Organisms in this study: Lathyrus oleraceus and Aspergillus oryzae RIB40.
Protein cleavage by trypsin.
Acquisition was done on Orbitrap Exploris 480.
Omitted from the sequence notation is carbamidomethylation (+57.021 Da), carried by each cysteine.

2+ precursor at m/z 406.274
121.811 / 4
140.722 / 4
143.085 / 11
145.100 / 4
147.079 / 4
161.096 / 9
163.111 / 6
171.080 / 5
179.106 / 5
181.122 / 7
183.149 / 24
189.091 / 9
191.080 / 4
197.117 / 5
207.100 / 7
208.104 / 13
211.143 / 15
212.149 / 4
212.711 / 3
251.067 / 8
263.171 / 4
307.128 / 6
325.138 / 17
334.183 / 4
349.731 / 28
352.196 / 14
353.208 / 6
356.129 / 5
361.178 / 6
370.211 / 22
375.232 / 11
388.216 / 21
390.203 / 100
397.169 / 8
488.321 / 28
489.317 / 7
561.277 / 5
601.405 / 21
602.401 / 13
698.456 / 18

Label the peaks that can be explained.
375.232 y3
488.321 y4
601.405 y5
698.456 y6
349.731 y6^2
211.143 b2
183.149 a2

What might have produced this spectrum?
{"IPLILSR": 0.95}

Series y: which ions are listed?
y3, y4, y5 and y6.